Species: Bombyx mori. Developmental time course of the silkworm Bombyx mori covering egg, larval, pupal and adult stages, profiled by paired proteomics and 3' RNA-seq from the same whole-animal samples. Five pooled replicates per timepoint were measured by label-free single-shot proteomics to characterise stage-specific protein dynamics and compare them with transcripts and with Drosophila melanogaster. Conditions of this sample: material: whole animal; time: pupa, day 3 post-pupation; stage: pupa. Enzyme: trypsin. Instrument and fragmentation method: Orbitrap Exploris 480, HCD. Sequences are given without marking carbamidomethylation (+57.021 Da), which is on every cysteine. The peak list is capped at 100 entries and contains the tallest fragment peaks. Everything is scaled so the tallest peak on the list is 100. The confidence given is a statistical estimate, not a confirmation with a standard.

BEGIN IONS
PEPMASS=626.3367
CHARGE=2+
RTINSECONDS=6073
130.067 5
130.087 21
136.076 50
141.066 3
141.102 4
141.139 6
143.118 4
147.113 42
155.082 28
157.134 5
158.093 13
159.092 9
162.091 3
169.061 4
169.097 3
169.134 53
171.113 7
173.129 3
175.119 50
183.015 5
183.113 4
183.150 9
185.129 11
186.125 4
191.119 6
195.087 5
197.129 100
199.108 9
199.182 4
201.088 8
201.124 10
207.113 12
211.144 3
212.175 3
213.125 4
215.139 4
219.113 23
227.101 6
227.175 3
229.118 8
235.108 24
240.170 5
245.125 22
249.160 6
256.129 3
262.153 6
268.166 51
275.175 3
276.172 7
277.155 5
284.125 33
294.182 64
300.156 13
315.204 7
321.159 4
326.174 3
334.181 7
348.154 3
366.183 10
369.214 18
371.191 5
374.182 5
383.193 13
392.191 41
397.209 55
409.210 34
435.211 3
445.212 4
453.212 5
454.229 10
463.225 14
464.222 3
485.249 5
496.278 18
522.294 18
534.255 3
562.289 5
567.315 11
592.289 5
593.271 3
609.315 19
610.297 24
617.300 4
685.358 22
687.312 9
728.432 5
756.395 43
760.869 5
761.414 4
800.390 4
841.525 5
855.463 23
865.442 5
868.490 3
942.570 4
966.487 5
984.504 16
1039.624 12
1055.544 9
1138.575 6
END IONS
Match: (+26.02)-LGAEVAYIDFK (90%)
PTMs: an acetaldehyde adduct on the N-terminus; Error: +3.3 ppm; From protein: La protein homolog (A0A8R1WIK7); Residues: 271-281; Precursor neutral mass: 1250.659 Da; Residues the ladder does not order: L1-G2
Peak assignments:
197.13: b2
294.18: y2
397.21: b4
169.13: a2
268.17: b3
136.08: imm(Y)
756.40: y6
147.11: y1
409.21: y3
235.11: internal AY
855.46: y7
685.36: y5
130.09: y1-NH3
522.29: y4
496.28: b5
369.21: a4
984.50: y8
300.16: internal AEV
207.11: internal AY-CO
567.32: b6
201.12: internal EV-CO
1055.54: y9
201.09: internal AE
229.12: internal EV
276.17: y2-H2O
334.18: y5-H2O++
171.11: internal VA
966.49: y8-H2O
240.17: a3
371.19: internal AEVA
277.16: y2-NH3
143.12: internal VA-CO